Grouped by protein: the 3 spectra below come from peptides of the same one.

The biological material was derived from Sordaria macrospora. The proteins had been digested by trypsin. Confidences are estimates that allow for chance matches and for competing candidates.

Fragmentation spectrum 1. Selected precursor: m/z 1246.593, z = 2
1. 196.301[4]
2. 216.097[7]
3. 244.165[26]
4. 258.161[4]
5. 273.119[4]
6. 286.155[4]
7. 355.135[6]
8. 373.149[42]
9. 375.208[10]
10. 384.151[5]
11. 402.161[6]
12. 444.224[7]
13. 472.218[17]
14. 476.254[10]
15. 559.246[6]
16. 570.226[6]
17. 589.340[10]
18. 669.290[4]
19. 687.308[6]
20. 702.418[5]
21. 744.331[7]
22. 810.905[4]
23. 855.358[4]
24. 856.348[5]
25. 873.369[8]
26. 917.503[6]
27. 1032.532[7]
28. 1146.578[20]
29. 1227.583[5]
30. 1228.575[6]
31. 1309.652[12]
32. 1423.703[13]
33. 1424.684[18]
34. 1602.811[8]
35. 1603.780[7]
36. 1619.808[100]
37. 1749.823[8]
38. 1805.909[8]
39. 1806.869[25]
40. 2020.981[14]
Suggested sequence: ADWVSQGEPVNYNDNTLLTMPK [0.99]
Labelled peaks:
int(SQ): 216.097
y2: 244.165
int(WV-CO): 258.161
int(SQG): 273.119
int(WV): 286.155
b3-H2O: 355.135
b3: 373.149
y3: 375.208
int(SQGE): 402.161
a4: 444.224
b4: 472.218
y4: 476.254
b5: 559.246
y5: 589.340
b6-H2O: 669.290
b6: 687.308
y6: 702.418
b7: 744.331
b8-H2O: 855.358
b8-NH3: 856.348
b8: 873.369
y8: 917.503
y9: 1032.532
y10: 1146.578
y11: 1309.652
y12: 1423.703
y14-NH3: 1602.811
y14: 1619.808
y16: 1805.909
y18: 2020.981

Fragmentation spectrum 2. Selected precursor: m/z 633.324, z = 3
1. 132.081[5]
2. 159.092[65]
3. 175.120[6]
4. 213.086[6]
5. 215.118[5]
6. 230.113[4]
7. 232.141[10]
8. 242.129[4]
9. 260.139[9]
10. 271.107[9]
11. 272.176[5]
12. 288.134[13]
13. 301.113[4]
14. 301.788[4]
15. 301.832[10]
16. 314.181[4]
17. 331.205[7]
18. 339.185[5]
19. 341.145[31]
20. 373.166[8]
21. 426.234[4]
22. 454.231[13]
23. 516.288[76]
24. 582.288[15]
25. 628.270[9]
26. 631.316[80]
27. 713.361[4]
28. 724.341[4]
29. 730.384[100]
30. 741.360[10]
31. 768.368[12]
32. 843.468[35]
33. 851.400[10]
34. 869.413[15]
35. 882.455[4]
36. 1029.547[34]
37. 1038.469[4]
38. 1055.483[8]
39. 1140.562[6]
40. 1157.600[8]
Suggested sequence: WTPDQIQWLVDGQVGR [0.99]
Labelled peaks:
immonium W: 159.092
y1: 175.120
int(PD): 213.086
y2: 232.141
a2: 260.139
b2: 288.134
int(DGQ): 301.113
y3-NH3: 314.181
y3: 331.205
int(PDQ): 341.145
int(PDQI): 454.231
y5: 516.288
int(PDQIQ): 582.288
b5: 628.270
y6: 631.316
y7-NH3: 713.361
y7: 730.384
b6: 741.360
int(PDQIQW): 768.368
y8: 843.468
b7-H2O: 851.400
b7: 869.413
y9: 1029.547
b8-NH3: 1038.469
b8: 1055.483
y10: 1157.600

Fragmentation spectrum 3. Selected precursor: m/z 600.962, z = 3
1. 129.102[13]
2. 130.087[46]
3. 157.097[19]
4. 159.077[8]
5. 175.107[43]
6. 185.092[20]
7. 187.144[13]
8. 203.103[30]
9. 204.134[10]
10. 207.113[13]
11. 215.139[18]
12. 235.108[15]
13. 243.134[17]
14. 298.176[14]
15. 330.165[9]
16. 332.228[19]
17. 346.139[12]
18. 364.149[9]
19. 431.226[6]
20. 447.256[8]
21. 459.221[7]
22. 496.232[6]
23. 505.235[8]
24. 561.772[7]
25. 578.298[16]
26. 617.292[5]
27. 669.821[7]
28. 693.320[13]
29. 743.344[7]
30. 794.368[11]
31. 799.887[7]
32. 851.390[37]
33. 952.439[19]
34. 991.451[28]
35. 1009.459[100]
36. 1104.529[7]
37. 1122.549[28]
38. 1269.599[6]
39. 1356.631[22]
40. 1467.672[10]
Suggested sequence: TTLESFLGTGTDMDKGK [0.99]
Labelled peaks:
y1-H2O: 129.102
y1-NH3: 130.087
int(GT): 159.077
a2: 175.107
b2-H2O: 185.092
int(TL-CO): 187.144
b2: 203.103
y2: 204.134
int(SF-CO): 207.113
int(TL): 215.139
int(SF): 235.108
int(LE): 243.134
b3-H2O: 298.176
int(LES): 330.165
y3: 332.228
int(ESF-H2O): 346.139
int(ESF): 364.149
y4: 447.256
y10-H2O++: 496.232
y10++: 505.235
y11++: 561.772
y5: 578.298
y13-H2O++: 669.821
y6: 693.320
y14++: 743.344
y7: 794.368
y15++: 799.887
y8: 851.390
y9: 952.439
y10-H2O: 991.451
y10: 1009.459
y11-H2O: 1104.529
y11: 1122.549
y12: 1269.599
y13: 1356.631
y14-H2O: 1467.672

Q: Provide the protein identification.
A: Crh-like protein (SMACR_02041, A0A8S8ZWP6).

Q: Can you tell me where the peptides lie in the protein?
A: ADWVSQGEPVNYNDNTLLTMPK (101-122), WTPDQIQWLVDGQVGR (212-227), TTLESFLGTGTDMDKGK (333-349).

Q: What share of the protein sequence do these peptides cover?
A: The peptides include 55 of the 474 residues of the protein (12%).